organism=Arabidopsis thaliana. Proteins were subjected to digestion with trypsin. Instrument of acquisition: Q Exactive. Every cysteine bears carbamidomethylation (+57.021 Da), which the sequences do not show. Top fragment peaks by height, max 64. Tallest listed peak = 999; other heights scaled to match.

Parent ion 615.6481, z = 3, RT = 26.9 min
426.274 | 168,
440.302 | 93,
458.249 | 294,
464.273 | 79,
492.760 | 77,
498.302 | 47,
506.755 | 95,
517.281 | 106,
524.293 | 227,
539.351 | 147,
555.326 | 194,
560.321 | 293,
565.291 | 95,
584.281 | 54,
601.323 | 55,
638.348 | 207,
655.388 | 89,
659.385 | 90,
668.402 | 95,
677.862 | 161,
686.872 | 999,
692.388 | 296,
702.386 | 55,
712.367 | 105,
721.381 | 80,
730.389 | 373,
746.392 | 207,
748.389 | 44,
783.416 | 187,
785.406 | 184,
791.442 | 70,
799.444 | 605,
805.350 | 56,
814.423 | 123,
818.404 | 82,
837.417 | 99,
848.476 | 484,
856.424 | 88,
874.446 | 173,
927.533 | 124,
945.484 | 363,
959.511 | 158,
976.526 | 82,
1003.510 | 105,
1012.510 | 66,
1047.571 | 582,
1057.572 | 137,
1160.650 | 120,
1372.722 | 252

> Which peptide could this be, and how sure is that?
EQQSPDIAQGVHGHLTK (prob. 0.99)

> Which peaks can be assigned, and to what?
498.302 → y4
524.293 → y10++
555.326 → y5
638.348 → y12++
677.862 → y13-H2O++
686.872 → y13++
692.388 → y6
721.381 → y14-H2O++
730.389 → y14++
785.406 → y15-H2O++
791.442 → y7
848.476 → y8
959.511 → y9-NH3
976.526 → y9
1047.571 → y10
1160.650 → y11
1372.722 → y13

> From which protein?
S-adenosylmethionine synthase 3 (METK3, Q9SJL8), residues 97 to 113; number of other genes with the same peptide: 1.

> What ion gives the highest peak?
The peak at m/z 686.872 belongs to y13++, i.e. the last 13 residues (PDIAQGVHGHLTK), charge 2+.

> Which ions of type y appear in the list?
y4, y5, y6, y7, y8, y9, y10, y11, y12, y13 and y14.